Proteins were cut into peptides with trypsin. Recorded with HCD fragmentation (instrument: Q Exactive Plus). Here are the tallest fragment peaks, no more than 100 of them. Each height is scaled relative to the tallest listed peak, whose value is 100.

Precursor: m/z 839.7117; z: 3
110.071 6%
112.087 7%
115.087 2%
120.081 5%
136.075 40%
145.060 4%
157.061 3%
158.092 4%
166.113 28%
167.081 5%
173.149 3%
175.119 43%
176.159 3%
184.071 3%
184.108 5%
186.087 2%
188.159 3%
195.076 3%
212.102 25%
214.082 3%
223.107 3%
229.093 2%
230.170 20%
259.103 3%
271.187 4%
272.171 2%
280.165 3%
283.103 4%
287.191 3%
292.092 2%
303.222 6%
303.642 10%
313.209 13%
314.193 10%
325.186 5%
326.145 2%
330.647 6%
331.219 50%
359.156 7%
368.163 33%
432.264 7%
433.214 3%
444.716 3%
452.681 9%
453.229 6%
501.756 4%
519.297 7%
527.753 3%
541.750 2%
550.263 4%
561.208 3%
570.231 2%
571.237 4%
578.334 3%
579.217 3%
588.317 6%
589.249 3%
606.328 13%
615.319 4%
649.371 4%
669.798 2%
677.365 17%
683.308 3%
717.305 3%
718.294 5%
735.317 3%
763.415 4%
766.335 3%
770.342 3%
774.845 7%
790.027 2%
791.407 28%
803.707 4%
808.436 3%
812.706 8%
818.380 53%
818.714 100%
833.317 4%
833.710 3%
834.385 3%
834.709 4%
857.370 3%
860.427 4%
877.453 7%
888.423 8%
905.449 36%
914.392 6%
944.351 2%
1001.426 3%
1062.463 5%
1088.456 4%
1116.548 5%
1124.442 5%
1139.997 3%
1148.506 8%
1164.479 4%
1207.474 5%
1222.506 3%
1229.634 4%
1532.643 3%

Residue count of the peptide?
19 residues long.

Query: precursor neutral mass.
2516.113 Da, calculated as (m/z − 1.00728) × 3.

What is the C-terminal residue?
That is arginine (R).

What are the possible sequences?
[TMT6plex]-TTSSANNPNLM[Oxidation]YQDEC[Carbamidomethyl]DRR
Reliability: high, 99%

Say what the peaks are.
818.714 → parent-CH4SO+++ M+1
818.380 → parent-CH4SO+++
331.219 → b1+
175.119 → y1+
136.075 → imm. Y
905.449 → b7+
368.163 → y5++
791.407 → b6+
166.113 → y2++
212.102 → NP internal
230.170 → cleaved tag
677.365 → b5+
606.328 → b4+
313.209 → y2-H2O+
314.193 → y2-NH3+
303.642 → y4++
888.423 → b7-NH3+
359.156 → y5-H2O++
112.087 → imm. R-NH3
519.297 → b3+
877.453 → a7+
432.264 → b2+
303.222 → a1+
588.317 → b4-H2O+
325.186 → PNL internal
1124.442 → y8-NH3+
718.294 → y5-NH3+
1116.548 → b9+
184.108 → NP-CO internal
649.371 → a5+
763.415 → a6+
571.237 → y8++
1229.634 → b10+
833.317 → y6-NH3+
158.092 → y1-NH3+
735.317 → y5+
578.334 → a4+
833.710 → parent-H2O+++
561.208 → EC[Carbamidomethyl]DR internal
589.249 → y4-NH3+
717.305 → y5-H2O+
229.093 → NN internal
186.087 → AN internal
326.145 → NNP internal

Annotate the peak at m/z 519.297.
That peak, m/z 519.297, is b3+: the first 3 residues (TTS), charge 1+.

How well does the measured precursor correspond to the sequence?
m/z (calc) = 839.7147; error = -3.6 ppm.